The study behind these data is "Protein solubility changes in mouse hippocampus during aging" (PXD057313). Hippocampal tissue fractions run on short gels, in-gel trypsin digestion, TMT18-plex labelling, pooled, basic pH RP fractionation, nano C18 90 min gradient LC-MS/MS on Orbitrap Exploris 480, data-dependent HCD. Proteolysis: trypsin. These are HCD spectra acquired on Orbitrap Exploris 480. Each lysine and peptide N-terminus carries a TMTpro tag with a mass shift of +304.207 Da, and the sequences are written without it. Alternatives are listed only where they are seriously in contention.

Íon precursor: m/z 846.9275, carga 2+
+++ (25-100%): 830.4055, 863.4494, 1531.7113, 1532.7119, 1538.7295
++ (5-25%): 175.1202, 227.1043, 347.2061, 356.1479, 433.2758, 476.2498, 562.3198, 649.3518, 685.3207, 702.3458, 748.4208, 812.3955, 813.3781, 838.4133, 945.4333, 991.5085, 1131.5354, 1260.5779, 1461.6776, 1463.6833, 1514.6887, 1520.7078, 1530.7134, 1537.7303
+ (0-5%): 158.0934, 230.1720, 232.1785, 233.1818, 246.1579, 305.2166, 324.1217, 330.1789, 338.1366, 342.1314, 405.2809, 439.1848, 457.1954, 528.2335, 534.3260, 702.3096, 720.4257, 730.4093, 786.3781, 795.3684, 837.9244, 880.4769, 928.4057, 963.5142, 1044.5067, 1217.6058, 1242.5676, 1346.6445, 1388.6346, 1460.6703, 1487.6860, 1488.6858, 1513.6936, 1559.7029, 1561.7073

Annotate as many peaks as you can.
175.12: y1 +R, 246.16: y2 +A, 347.21: y3 +T, 476.25: y4 +E, 702.35: y6 +PE, 830.41: y7 +Q, 945.43: y8 +D, 1044.51: y9 +V, 1131.54: y10 +S, 1260.58: y11 +E, 433.28: b1 +Q, 562.32: b2 +E, 649.35: b3 +S, 748.42: b4 +V, 863.45: b5 +D, 991.51: b6 +Q, 1217.61: b8 +PE, 1346.64: b9 +E, 158.09: y1-NH3, 330.18: y3-NH3, 685.32: y6-NH3, 812.40: y7-H2O, 813.38: y7-NH3, 928.41: y8-NH3, 1242.57: y11-H2O, 730.41: b4-H2O, 405.28: a1, 534.33: a2, 720.43: a4, 963.51: a6, 837.92: parent-H2O(2+), 838.41: parent-NH3(2+), 227.10: internal PE, 338.14: internal PEE-H2O, 356.15: internal PEE, 457.20: internal PEET, 528.23: internal PEETA, 305.22: cleaved tag

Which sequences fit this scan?
QESVDQPEETAR [99%]

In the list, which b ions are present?
b1, b2, b3, b4, b5, b6, b8 and b9.

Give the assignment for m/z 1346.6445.
m/z 1346.6445 is due to b9, that is, the first 9 residues (QESVDQPEE), charge 1+.